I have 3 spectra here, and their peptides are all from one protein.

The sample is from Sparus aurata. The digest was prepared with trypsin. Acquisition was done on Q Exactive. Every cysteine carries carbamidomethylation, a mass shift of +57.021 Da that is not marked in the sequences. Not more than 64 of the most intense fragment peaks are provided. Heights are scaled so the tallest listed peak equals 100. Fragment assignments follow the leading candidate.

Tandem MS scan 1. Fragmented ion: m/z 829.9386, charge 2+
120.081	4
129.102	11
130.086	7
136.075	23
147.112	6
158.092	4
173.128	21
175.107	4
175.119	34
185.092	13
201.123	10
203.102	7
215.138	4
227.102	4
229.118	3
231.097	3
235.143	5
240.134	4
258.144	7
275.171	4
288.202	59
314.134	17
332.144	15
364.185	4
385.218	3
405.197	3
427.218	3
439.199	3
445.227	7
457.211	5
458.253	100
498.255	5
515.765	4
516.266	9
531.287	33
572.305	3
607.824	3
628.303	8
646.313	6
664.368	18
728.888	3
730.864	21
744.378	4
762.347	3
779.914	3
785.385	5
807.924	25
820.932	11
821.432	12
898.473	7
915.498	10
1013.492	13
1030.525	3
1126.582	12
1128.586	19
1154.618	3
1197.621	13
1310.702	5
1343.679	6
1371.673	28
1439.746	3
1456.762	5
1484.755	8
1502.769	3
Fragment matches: {"y1-NH3": 158.092, "a2": 175.107, "y1": 175.119, "b2-H2O": 185.092, "int(ID-CO)": 201.123, "b2": 203.102, "int(ID)": 229.118, "int(TE)": 231.097, "y2": 288.202, "b3-H2O": 314.134, "b3": 332.144, "int(DIR)": 385.218, "b4-H2O": 427.218, "b4": 445.227, "y7++": 458.253, "b5-H2O": 498.255, "y8++": 515.765, "b5": 516.266, "y4": 531.287, "y9++": 572.305, "y10++": 607.824, "y5-H2O": 628.303, "y5": 646.313, "y11++": 664.368, "y12++": 728.888, "b7": 744.378, "y6-NH3": 785.385, "parent-H2O++": 820.932, "parent-H2O++ M+1": 821.432, "y7-NH3": 898.473, "y7": 915.498, "y8-NH3": 1013.492, "y8": 1030.525, "y9-NH3": 1126.582, "b10": 1128.586, "y10-NH3": 1197.621, "y11-NH3": 1310.702, "a12": 1343.679, "b12": 1371.673, "y12-NH3": 1439.746, "y12": 1456.762, "b13": 1484.755}
Top candidate: TTELAIDIRDNELR
Confidence: high

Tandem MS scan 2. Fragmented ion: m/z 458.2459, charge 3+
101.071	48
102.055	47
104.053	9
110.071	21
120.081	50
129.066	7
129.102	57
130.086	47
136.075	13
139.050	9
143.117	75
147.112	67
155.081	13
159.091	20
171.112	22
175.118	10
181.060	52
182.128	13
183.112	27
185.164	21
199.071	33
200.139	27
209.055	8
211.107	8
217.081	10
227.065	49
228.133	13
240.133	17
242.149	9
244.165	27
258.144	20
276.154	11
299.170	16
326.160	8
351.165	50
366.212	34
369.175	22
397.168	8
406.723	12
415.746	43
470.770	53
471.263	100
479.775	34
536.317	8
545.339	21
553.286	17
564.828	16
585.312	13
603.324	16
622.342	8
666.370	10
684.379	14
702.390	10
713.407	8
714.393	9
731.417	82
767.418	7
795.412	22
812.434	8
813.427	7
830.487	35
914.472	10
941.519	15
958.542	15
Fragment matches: {"immonium Q": 101.071, "a1": 102.055, "y1-H2O": 129.102, "y1-NH3": 130.086, "int(GL-CO)": 143.117, "y1": 147.112, "immonium W": 159.091, "int(GL)": 171.112, "int(QV-CO)": 200.139, "a2": 217.081, "b2-H2O": 227.065, "int(QV)": 228.133, "int(LQ)": 242.149, "y2-H2O": 258.144, "y2": 276.154, "int(GLQ)": 299.170, "y5++": 366.212, "b4-H2O": 397.168, "y6++": 415.746, "y7-H2O++": 470.770, "y7-NH3++": 471.263, "y7++": 479.775, "y8++": 536.317, "y4": 545.339, "y9++": 564.828, "int(WRIE)": 585.312, "y10++": 622.342, "y5-H2O": 713.407, "y5-NH3": 714.393, "y5": 731.417, "y6": 830.487, "y7-NH3": 941.519, "y7": 958.542}
Top candidate: EDGLQVWRIEK
Confidence: high

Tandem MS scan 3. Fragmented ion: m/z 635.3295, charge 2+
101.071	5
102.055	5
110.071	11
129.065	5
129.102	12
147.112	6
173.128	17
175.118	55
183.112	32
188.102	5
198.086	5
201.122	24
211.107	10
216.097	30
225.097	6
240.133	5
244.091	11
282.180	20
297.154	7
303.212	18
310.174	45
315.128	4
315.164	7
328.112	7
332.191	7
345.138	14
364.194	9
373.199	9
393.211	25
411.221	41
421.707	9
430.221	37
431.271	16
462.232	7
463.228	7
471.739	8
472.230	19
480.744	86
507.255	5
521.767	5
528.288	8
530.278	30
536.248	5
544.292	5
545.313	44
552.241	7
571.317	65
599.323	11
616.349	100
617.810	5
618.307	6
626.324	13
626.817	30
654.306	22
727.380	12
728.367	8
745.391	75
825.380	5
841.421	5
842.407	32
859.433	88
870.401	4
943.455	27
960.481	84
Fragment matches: {"immonium Q": 101.071, "immonium E": 102.055, "int(VT-CO)": 173.128, "y1": 175.118, "a2": 183.112, "int(TN-CO)": 188.102, "int(TN-H2O)": 198.086, "int(VT)": 201.122, "b2": 211.107, "int(TN)": 216.097, "int(NE)": 244.091, "a3": 282.180, "int(VTN-H2O)": 297.154, "y2": 303.212, "b3": 310.174, "int(NEA)": 315.128, "int(VTN)": 315.164, "int(TNE)": 345.138, "y6-H2O++": 364.194, "y6++": 373.199, "b4-H2O": 393.211, "b4": 411.221, "y7-NH3++": 421.707, "y7++": 430.221, "y3": 431.271, "y8-H2O++": 471.739, "y8-NH3++": 472.230, "y8++": 480.744, "b5-H2O": 507.255, "y9-NH3++": 521.767, "y4-NH3": 528.288, "y9++": 530.278, "y4": 545.313, "y5-NH3": 599.323, "y5": 616.349, "parent-H2O++": 626.324, "parent-NH3++": 626.817, "b6": 654.306, "y6-H2O": 727.380, "y6-NH3": 728.367, "y6": 745.391, "y7-H2O": 841.421, "y7-NH3": 842.407, "y7": 859.433, "y8-NH3": 943.455, "y8": 960.481}
Top candidate: (pyro)-QVVTNEANQKR
Confidence: high

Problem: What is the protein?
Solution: Scinderin like a (scinla, A0A671V506).

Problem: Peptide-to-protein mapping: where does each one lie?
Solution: EDGLQVWRIEK (15-25), QVVTNEANQKR (123-133), TTELAIDIRDNELR (185-198).

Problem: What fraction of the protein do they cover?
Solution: Of 794 residues, they cover 36 (5%).